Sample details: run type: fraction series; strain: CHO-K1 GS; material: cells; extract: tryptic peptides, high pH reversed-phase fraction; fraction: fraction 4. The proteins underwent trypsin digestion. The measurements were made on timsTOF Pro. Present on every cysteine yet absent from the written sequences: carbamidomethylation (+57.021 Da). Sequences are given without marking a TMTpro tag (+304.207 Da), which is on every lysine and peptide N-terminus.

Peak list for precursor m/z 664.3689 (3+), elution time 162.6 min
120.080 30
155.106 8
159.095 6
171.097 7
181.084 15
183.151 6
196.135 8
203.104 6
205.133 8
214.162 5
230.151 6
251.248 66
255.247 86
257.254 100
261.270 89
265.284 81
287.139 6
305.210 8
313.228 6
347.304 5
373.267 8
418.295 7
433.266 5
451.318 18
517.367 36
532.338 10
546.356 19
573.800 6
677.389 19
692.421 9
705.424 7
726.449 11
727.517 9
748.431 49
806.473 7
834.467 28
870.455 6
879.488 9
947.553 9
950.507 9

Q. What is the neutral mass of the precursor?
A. M = (m/z − 1.00728) × 3 = 1990.085 Da.

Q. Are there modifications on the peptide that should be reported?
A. No, there is none to report.

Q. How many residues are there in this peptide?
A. Its length is 12 residues.

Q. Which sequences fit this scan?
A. QLMAMAESVFQK (prob. 99%)

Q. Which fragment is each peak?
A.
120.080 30 F immonium
155.106 8 ?
159.095 6 ?
171.097 7 ?
181.084 15 ?
183.151 6 ?
196.135 8 ?
203.104 6 ?
205.133 8 ?
214.162 5 ?
230.151 6 ?
251.248 66 ?
255.247 86 ?
257.254 100 ?
261.270 89 ?
265.284 81 ?
287.139 6 ?
305.210 8 ?
313.228 6 ?
347.304 5 ?
373.267 8 ?
418.295 7 ?
433.266 5 b1
451.318 18 y1
517.367 36 ?
532.338 10 ?
546.356 19 b2
573.800 6 ?
677.389 19 b3
692.421 9 ?
705.424 7 ?
726.449 11 y3
727.517 9 ?
748.431 49 b4
806.473 7 ?
834.467 28 ?
870.455 6 ?
879.488 9 b5
947.553 9 ?
950.507 9 b6

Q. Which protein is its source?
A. E3 ubiquitin-protein ligase RNF213 (Rnf213, A0A9J7H2D3), residues 1117 to 1128.

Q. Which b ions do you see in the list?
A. b1, b2, b3, b4, b5 and b6.

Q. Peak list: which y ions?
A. y1 and y3.

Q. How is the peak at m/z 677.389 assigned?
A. m/z 677.389 is b3: the first 3 residues (QLM), charge 1+.